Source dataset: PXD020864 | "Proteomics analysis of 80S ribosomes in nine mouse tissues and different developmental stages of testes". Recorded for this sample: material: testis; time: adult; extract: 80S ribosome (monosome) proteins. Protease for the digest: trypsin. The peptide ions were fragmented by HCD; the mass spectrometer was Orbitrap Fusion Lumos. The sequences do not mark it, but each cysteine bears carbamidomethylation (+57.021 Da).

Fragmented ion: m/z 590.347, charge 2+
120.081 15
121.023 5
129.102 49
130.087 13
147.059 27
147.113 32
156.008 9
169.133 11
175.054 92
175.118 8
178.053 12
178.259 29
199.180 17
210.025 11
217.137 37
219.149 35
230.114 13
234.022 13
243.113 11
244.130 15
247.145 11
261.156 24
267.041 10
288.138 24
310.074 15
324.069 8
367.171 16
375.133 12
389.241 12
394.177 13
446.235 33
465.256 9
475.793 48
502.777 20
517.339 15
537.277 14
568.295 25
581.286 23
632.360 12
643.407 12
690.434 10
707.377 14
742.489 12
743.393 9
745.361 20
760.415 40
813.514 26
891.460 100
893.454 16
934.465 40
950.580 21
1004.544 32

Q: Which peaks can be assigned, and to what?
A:
129.102 → y1-H2O
475.793 → y9^2
147.113 → y1
813.514 → y8
261.156 → y2
950.580 → y9
367.171 → b3
244.130 → y2-NH3
537.277 → b5
707.377 → b7
230.114 → b2
130.087 → y1-NH3
742.489 → y7
643.407 → y6

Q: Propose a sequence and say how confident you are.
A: TQHAVGIIVNK, very strong

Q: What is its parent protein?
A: Large ribosomal subunit protein eL21 (Rpl21, O09167), residues 68 to 78.

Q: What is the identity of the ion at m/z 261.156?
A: That's y2 at m/z 261.156, in other words the last 2 residues (NK), charge 1+.

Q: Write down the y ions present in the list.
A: y1, y2, y6, y7, y8 and y9.